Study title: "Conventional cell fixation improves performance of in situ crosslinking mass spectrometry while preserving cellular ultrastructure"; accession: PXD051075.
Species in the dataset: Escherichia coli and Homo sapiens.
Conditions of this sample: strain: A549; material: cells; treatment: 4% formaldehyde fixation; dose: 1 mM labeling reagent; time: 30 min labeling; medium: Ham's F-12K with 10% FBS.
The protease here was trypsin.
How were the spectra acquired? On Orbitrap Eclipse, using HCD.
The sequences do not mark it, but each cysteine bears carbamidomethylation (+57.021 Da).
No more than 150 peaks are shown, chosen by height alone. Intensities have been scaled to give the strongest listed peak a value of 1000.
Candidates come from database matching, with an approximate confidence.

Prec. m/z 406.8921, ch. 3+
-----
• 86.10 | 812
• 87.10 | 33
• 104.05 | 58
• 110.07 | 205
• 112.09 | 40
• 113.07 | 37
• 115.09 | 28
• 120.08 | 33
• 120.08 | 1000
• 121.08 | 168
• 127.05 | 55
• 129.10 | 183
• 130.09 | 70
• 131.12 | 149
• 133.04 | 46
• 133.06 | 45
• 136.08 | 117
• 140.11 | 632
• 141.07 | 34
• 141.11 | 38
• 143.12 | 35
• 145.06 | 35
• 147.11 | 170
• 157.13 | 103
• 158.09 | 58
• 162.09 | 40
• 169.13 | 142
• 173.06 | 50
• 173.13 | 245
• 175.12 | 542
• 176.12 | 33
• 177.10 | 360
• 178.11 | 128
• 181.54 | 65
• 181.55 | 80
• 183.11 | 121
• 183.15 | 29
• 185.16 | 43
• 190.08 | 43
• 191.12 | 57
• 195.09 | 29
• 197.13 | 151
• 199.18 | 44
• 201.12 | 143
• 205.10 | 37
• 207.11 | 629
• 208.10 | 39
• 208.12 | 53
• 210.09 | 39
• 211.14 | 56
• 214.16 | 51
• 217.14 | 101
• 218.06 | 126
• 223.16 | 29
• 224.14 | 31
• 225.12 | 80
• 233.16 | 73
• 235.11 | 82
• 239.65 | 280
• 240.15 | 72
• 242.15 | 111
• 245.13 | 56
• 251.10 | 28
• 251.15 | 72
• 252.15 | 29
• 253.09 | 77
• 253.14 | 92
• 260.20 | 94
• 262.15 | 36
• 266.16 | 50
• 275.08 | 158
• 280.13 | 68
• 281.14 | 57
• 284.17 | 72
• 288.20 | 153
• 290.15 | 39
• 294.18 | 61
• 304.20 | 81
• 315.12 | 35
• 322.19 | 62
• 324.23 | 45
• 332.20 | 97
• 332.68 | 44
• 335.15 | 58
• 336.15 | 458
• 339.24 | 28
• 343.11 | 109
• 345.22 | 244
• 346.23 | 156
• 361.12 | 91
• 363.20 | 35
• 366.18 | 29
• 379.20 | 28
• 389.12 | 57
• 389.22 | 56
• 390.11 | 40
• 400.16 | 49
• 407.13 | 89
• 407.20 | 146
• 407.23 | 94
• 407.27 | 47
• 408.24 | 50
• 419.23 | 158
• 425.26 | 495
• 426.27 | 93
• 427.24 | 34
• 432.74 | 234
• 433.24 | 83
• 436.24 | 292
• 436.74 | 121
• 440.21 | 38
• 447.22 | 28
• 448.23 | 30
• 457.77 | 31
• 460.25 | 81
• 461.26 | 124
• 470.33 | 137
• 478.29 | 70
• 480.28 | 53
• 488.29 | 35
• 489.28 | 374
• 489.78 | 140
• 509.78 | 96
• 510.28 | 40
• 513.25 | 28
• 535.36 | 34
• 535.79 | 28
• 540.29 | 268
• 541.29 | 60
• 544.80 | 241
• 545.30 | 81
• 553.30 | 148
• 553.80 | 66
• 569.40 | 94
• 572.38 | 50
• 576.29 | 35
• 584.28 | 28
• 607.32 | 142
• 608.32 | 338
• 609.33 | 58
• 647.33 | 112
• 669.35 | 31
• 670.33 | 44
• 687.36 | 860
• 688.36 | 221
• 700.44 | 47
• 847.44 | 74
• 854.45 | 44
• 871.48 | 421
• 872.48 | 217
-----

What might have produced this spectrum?
ISFK(prop)FDHLR
Match probability: 90%

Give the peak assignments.
86.10 imm(L/I), 87.10 imm(L/I) isotope, 110.07 imm(H), 112.09 imm(R-NH3), 120.08 imm(F), 121.08 imm(F) isotope, 158.09 y1-NH3, 173.13 a2, 175.12 y1, 176.12 y1 isotope, 183.11 b2-H2O, 201.12 b2, 288.20 y2, 366.18 int DHL, 400.16 int FDH, 419.23 int SFK(prop), 425.26 y3, 426.27 y3 isotope, 427.24 y6-H2O²⁺, 436.24 y6²⁺, 436.74 y6²⁺ isotope, 447.22 int K(prop)FD, 509.78 y7²⁺, 510.28 y7²⁺ isotope, 513.25 int FDHL, 540.29 y4, 541.29 y4 isotope, 584.28 int K(prop)FDH, 669.35 y5-H2O, 670.33 y5-NH3, 687.36 y5, 688.36 y5 isotope, 854.45 y6-NH3, 871.48 y6, 872.48 y6 isotope